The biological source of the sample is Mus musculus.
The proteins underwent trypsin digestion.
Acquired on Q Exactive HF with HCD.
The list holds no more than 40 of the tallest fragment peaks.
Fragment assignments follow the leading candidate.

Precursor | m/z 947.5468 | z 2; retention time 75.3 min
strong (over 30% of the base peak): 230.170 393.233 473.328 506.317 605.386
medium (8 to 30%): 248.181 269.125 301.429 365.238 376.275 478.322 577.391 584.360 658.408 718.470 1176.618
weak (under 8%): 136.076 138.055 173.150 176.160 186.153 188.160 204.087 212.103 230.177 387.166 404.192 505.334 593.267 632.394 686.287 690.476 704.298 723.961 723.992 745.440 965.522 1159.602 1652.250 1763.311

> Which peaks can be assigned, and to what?
m/z 376.275: y1
m/z 473.328: y2
m/z 658.408: y4
m/z 745.440: y5
m/z 965.522: y7
m/z 1176.618: y9
m/z 393.233: b1
m/z 506.317: b2
m/z 605.386: b3
m/z 718.470: b4
m/z 584.360: y3-17
m/z 1159.602: y9-17
m/z 365.238: a1
m/z 478.322: a2
m/z 577.391: a3
m/z 690.476: a4
m/z 212.103: int. PN
m/z 269.125: int. PNG
m/z 136.076: imm Y
m/z 230.170: intact tag

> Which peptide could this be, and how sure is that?
[TMT6plex]-YIVLPNGYSGQPK[TMT6plex] (99%)

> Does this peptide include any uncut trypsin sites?
Zero missed sites.

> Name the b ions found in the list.
b1, b2, b3 and b4.

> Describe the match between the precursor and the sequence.
That is an error of +1.3 ppm, since the calculated m/z is 947.5456.